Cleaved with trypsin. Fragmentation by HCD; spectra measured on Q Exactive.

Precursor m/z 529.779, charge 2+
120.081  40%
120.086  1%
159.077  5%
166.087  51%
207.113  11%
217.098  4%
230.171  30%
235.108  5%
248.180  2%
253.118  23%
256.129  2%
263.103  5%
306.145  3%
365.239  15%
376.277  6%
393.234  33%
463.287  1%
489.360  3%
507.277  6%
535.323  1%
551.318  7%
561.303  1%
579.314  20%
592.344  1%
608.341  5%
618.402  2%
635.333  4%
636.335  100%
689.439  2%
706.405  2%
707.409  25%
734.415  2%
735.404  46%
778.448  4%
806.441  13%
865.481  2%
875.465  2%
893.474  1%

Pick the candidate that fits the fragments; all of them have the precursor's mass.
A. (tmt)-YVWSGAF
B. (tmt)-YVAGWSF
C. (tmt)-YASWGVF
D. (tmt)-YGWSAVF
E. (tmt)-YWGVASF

Best fit: E

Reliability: 99%
Identified fragments: 120.08 [Imm-F]; 159.08 [internal AS]; 166.09 [y1]; 230.17 [cleaved tag]; 235.11 [y2-H2O]; 253.12 [y2]; 306.15 [y3-H2O]; 365.24 [a1]; 393.23 [b1]; 551.32 [a2]; 561.30 [b2-H2O]; 579.31 [b2]; 608.34 [a3]; 636.34 [b3]; 707.41 [a4]; 735.40 [b4]; 778.45 [a5]; 806.44 [b5]; 865.48 [a6]; 875.47 [b6-H2O]; 893.47 [b6]